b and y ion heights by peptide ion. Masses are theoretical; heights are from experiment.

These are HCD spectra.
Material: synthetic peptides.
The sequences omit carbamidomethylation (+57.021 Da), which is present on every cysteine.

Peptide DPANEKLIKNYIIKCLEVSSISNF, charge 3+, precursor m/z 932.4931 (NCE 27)
166.086 | 42.8 = y1
280.129 | 85.7 = y2
284.124 | 14.3 = b3
367.161 | 64.3 = y3
480.245 | 21.4 = y4
505.287 | 14.3 = b9(2+)
643.841 | 14.3 = b11(2+)
654.309 | 21.4 = y6
700.383 | 28.6 = b12(2+)
753.378 | 21.4 = y7
755.403 | 21.4 = y13(2+)
756.925 | 21.4 = b13(2+)
881.473 | 28.6 = b8
957.529 | 21.4 = b16(2+)
1022.051 | 50.0 = b17(2+)
1071.585 | 100.0 = b18(2+)
1115.101 | 42.8 = b19(2+)
1158.617 | 71.4 = b20(2+)
1215.159 | 71.4 = b21(2+)
1258.675 | 35.7 = b22(2+)

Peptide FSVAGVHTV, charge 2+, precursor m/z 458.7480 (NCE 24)
110.071 | 1.0 = imm H
219.134 | 3.0 = y2
235.108 | 63.0 = b2
334.176 | 13.0 = b3
341.698 | 19.0 = y7(2+)
349.685 | 1.0 = b7(2+)
356.193 | 18.0 = y3
385.214 | 2.0 = y8(2+)
400.208 | 3.0 = b8(2+)
405.213 | 9.0 = b4
455.261 | 4.0 = y4
512.283 | 53.0 = y5
583.320 | 100.0 = y6
682.388 | 92.0 = y7
698.362 | 2.0 = b7
769.420 | 56.0 = y8

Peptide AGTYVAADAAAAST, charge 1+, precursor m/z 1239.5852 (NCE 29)
207.098 | 4.0 = y2
230.114 | 6.0 = b3
393.177 | 18.0 = b4
492.245 | 56.0 = b5
563.282 | 59.0 = b6
634.320 | 63.0 = b7
748.347 | 4.0 = y9
749.346 | 71.0 = b8
820.384 | 90.0 = b9
847.416 | 6.0 = y10
891.421 | 100.0 = b10
962.458 | 61.0 = b11
1033.495 | 22.0 = b12
1120.527 | 4.0 = b13

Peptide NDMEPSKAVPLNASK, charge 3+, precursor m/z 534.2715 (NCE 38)
147.113 | 14.0 = y1
230.077 | 25.0 = b2
234.145 | 16.0 = y2
305.182 | 12.0 = y3
315.184 | 15.0 = y6(2+)
361.118 | 8.0 = b3
419.225 | 25.0 = y4
464.285 | 3.0 = y9(2+)
490.160 | 4.0 = b4
507.801 | 3.0 = y10(2+)
532.309 | 16.0 = y5
556.327 | 9.0 = y11(2+)
629.362 | 100.0 = y6
728.430 | 12.0 = y7
799.467 | 14.0 = y8
873.377 | 8.0 = b8
927.562 | 4.0 = y9
1014.594 | 4.0 = y10
1111.647 | 3.0 = y11

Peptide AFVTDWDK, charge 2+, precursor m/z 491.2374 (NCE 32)
147.113 | 12.0 = y1
219.113 | 65.0 = b2
262.140 | 26.0 = y2
318.181 | 3.0 = b3
448.219 | 37.0 = y3
563.246 | 21.0 = y4
664.294 | 78.0 = y5
763.362 | 100.0 = y6
910.430 | 6.0 = y7

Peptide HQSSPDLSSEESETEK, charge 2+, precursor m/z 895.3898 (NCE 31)
147.113 | 11.0 = y1
266.125 | 100.0 = b2
276.155 | 11.0 = y2
353.157 | 13.0 = b3
377.203 | 19.0 = y3
440.189 | 25.0 = b4
506.246 | 3.0 = y4
593.278 | 23.0 = y5
652.269 | 12.0 = b6
722.320 | 15.0 = y6
765.353 | 14.0 = b7
826.860 | 3.0 = y15(2+)
851.363 | 3.0 = y7
852.385 | 13.0 = b8
938.395 | 12.0 = y8
939.417 | 10.0 = b9
1025.427 | 27.0 = y9
1068.459 | 10.0 = b10
1138.511 | 21.0 = y10
1197.502 | 4.0 = b11
1350.591 | 40.0 = y12
1437.623 | 13.0 = y13
1524.655 | 43.0 = y14

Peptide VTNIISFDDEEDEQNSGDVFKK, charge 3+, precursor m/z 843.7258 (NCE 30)
147.113 | 16.2 = y1
201.123 | 43.4 = b2
275.208 | 24.2 = y2
315.166 | 95.0 = b3
422.276 | 28.3 = y3
428.250 | 51.5 = b4
521.345 | 27.3 = y4
541.334 | 4.0 = b5
576.288 | 2.0 = y10(2+)
693.393 | 16.2 = y6
698.323 | 7.1 = y12(2+)
762.844 | 11.1 = y13(2+)
780.425 | 24.2 = y7
820.358 | 24.2 = y14(2+)
877.871 | 28.3 = y15(2+)
894.468 | 34.4 = y8
951.405 | 34.4 = y16(2+)
994.921 | 100.0 = y17(2+)
1005.489 | 14.1 = b9
1022.527 | 17.2 = y9
1051.464 | 93.9 = y18(2+)
1108.005 | 12.1 = y19(2+)
1134.531 | 8.1 = b10
1151.569 | 26.3 = y10
1165.027 | 13.1 = y20(2+)
1215.551 | 3.0 = y21(2+)
1266.596 | 27.3 = y11
1378.601 | 3.0 = b12
1395.639 | 18.2 = y12
1524.681 | 7.1 = y13
1639.708 | 7.1 = y14
1754.735 | 3.0 = y15

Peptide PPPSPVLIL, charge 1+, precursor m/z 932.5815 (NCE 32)
195.113 | 8.0 = b2
379.198 | 24.0 = b4
554.391 | 13.0 = y5
575.319 | 11.0 = b6
688.403 | 22.0 = b7
738.476 | 12.0 = y7
801.487 | 21.0 = b8
835.529 | 100.0 = y8